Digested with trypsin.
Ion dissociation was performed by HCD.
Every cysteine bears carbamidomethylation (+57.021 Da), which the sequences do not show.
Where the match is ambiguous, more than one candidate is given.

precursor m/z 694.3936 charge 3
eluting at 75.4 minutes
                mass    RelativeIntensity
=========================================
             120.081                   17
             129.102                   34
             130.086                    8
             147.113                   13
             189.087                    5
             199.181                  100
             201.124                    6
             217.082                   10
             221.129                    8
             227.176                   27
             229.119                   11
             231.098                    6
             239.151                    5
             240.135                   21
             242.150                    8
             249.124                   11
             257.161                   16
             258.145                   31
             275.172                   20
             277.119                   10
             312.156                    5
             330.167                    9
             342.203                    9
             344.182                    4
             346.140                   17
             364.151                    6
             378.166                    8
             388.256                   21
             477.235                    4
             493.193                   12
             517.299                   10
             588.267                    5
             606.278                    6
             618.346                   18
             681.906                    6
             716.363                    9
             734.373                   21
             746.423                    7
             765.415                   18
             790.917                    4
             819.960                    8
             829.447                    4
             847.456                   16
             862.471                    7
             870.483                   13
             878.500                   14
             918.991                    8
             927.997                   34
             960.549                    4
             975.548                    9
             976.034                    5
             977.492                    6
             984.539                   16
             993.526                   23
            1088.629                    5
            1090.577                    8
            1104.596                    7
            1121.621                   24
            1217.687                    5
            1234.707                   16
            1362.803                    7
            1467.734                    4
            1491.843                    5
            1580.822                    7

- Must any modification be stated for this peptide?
  No.

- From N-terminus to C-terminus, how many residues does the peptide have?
  17 residues long.

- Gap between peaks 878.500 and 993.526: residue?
  The gap comes to 115.026. The residue that fits is aspartate (D), residue mass 115.027.

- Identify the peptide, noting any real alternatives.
  ILDTFEKLKDLFTELQK
Reliability: almost certain

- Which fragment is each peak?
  {"147.113": "y1 +K", "275.172": "y2 +Q", "388.256": "y3 +L", "517.299": "y4 +E", "618.346": "y5 +T", "765.415": "y6 +F", "878.500": "y7 +L", "993.526": "y8 +D", "1121.621": "y9 +K", "1234.707": "y10 +L", "1362.803": "y11 +K", "681.906": "y11²⁺", "1491.843": "y12 +E", "746.423": "y12²⁺", "819.960": "y13²⁺ +F", "870.483": "y14²⁺ +T", "927.997": "y15²⁺ +D", "984.539": "y16²⁺ +L", "227.176": "b2 +IL", "342.203": "b3 +D", "847.456": "b7", "960.549": "b8 +L", "1088.629": "b9 +K", "129.102": "y1-H2O", "130.086": "y1-NH3", "257.161": "y2-H2O", "258.145": "y2-NH3", "1104.596": "y9-NH3", "1217.687": "y10-NH3", "918.991": "y15-H2O²⁺", "976.034": "y16-NH3²⁺", "829.447": "b7-H2O", "199.181": "a2", "189.087": "internal DT-CO", "201.124": "internal LD-CO", "217.082": "internal DT", "221.129": "internal TF-CO", "229.119": "internal LD", "231.098": "internal TE", "242.150": "internal LQ", "249.124": "internal TF", "277.119": "internal FE", "312.156": "internal LDT-H2O", "330.167": "internal LDT", "344.182": "internal TEL", "346.140": "internal DTF-H2O", "364.151": "internal DTF", "378.166": "internal TFE", "477.235": "internal LDTF", "493.193": "internal DTFE", "120.081": "Imm-F"}

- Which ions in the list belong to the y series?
  y1, y2, y3, y4, y5, y6, y7, y8, y9, y10, y11, y12, y13, y14, y15 and y16.

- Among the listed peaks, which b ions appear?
  b2, b3, b7, b8 and b9.

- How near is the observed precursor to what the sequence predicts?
  Error +6.4 ppm vs. calculated m/z 694.3891.